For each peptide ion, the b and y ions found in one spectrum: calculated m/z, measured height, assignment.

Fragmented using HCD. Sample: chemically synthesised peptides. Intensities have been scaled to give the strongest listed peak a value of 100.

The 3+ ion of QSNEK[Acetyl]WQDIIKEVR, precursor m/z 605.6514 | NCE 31
593.833, int 100 y9++;
678.885, int 66 y10++;
644.409, int 62 y5+;
531.325, int 56 y4+;
872.520, int 54 y7+;
274.187, int 47 y2+;
500.793, int 37 y8++;
1000.579, int 31 y8+;
403.230, int 27 y3+;
757.493, int 25 y6+;
800.428, int 25 y12++;
436.764, int 23 y7++;
843.944, int 21 y13++;
1186.658, int 21 y9+;
743.407, int 20 y11++;
175.119, int 16 y1+;
379.250, int 14 y6++;
216.098, int 12 b2+;
322.708, int 12 y5++;
459.183, int 8 b4+;
315.148, int 7 b5++;
266.166, int 4 y4++;
629.289, int 4 b5+

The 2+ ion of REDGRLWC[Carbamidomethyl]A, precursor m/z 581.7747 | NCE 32
762.372, int 100 y6+;
401.178, int 91 b3+;
250.086, int 53 y2+;
1006.441, int 35 y8+;
877.398, int 26 y7+;
537.251, int 24 b8++;
307.654, int 21 b5++;
457.236, int 21 b7++;
286.151, int 15 b2+;
364.196, int 12 b6++;
436.165, int 9 y3+;
614.300, int 6 b5+

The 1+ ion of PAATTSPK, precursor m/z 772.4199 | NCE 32
331.198, int 100 y3+;
244.166, int 96 y2+;
240.134, int 71 b3+;
529.262, int 69 b6+;
432.245, int 56 y4+;
533.293, int 50 y5+;
341.182, int 46 b4+;
604.330, int 43 y6+;
169.097, int 42 b2+;
442.230, int 29 b5+;
675.367, int 11 y7+;
147.113, int 10 y1+

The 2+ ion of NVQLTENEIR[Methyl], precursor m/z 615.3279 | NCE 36
775.394, int 100 y6+;
888.479, int 88 y7+;
1016.537, int 68 y8+;
189.135, int 65 y1+;
545.304, int 41 y4+;
214.119, int 40 b2+;
302.219, int 40 y2+;
674.347, int 34 y5+;
342.177, int 32 b3+;
431.261, int 4 y3+;
558.306, int 4 y9++

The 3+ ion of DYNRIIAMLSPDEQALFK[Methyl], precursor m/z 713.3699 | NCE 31
961.499, int 100 y8+;
977.487, int 77 b8+;
481.253, int 64 y8++;
846.447, int 46 b7+;
1048.531, int 46 y9+;
864.446, int 27 y7+;
1177.603, int 23 b10+;
1090.571, int 18 b9+;
749.419, int 16 y6+;
775.410, int 16 b6+;
423.727, int 14 b7++;
524.769, int 14 y9++;
662.326, int 10 b5+;
308.197, int 9 y2+;
492.318, int 9 y4+;
620.377, int 9 y5+;
1161.615, int 8 y10+;
421.281, int 5 y3+;
489.247, int 5 b8++;
161.128, int 4 y1+;
589.305, int 3 b10++

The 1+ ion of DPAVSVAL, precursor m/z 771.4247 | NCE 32
284.124, int 100 b3+;
383.193, int 43 b4+;
470.225, int 27 b5+;
213.087, int 18 b2+;
569.293, int 10 b6+;
640.330, int 9 b7+;
203.139, int 5 y2+

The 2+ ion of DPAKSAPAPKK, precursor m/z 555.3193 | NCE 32
497.806, int 100 y10++;
698.420, int 42 y7+;
372.261, int 28 y3+;
826.515, int 24 y8+;
540.350, int 21 y5+;
738.378, int 18 b8+;
213.087, int 13 b2+;
897.552, int 12 y9+;
284.124, int 10 b3+;
611.388, int 9 y6+;
147.113, int 7 y1+;
412.219, int 7 b4+;
449.279, int 7 y9++;
570.288, int 7 b6+;
275.208, int 5 y2+;
413.761, int 5 y8++

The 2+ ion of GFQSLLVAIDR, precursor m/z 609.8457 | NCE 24
686.420, int 100 y6+;
886.536, int 65 y8+;
573.336, int 64 y5+;
474.267, int 52 y4+;
799.504, int 23 y7+;
333.156, int 17 b3+;
403.230, int 17 y3+;
507.801, int 17 y9++;
205.097, int 16 b2+;
533.272, int 14 b5+;
646.356, int 14 b6+;
1014.594, int 14 y9+;
420.188, int 12 b4+;
290.146, int 11 y2+;
745.424, int 7 b7+;
175.119, int 6 y1+;
816.461, int 4 b8+;
581.335, int 1 y10++;
929.545, int 1 b9+

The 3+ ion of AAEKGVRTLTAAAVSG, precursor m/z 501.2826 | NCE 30
620.854, int 100 b13++;
585.336, int 67 b12++;
163.071, int 65 y2+;
549.817, int 24 b11++;
1240.701, int 14 b13+;
670.388, int 12 b14++;
514.298, int 7 b10++;
143.081, int 6 b2+;
272.124, int 3 b3+;
1098.627, int 3 b11+;
1169.664, int 3 b12+;
262.140, int 2 y3+;
556.309, int 2 b6+;
926.542, int 2 b9+;
1027.589, int 2 b10+

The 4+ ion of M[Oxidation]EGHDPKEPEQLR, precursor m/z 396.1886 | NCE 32
416.262, int 100 y3+;
288.203, int 85 y2+;
175.119, int 79 y1+;
642.357, int 69 y5+;
771.400, int 26 y6+;
545.304, int 20 y4+;
498.777, int 19 y8++;
321.682, int 15 y5++;
586.193, int 11 b5+;
450.251, int 10 y7++;
332.854, int 5 y8+++;
236.086, int 4 b4++;
899.495, int 4 y7+;
293.600, int 3 b5++